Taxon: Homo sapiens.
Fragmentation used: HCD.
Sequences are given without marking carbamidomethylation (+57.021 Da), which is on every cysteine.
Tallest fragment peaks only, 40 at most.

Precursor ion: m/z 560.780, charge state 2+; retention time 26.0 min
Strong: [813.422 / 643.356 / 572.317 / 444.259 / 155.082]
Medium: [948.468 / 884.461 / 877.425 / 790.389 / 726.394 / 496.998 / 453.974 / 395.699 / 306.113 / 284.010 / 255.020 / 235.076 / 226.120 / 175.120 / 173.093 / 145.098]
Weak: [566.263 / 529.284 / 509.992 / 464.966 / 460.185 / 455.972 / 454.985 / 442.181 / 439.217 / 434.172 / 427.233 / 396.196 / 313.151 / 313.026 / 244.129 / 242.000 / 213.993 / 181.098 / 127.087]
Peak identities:
a2: 145.098
b2-H2O: 155.082
b2: 173.093
y1: 175.120
b3-H2O: 226.120
int SM(+15.99): 235.076
b3: 244.129
int ASM(+15.99): 306.113
b4-H2O: 313.151
y7 2+: 395.699
y4-NH3: 427.233
int SM(+15.99)AQ: 434.172
y8 2+: 439.217
y4: 444.259
b5-H2O: 460.185
y5: 572.317
y6: 643.356
y7-CH4SO: 726.394
y7: 790.389
y8-CH4SO: 813.422
y8: 877.425
y9-CH4SO: 884.461
y9: 948.468
Putative IDs: {"ATASM(+15.99)AQPATR": 0.99}
Chemical formula: C44H77N15O17S | Matched intensity: 82% | From protein: Ribonuclease P protein subunit p25 (RPP25, Q9BUL9) | Residues: 53-63 | Protein's organism: Homo sapiens | Precursor neutral mass: 1119.545 Da | Stretches of unproven order: A1-T2, P8-T10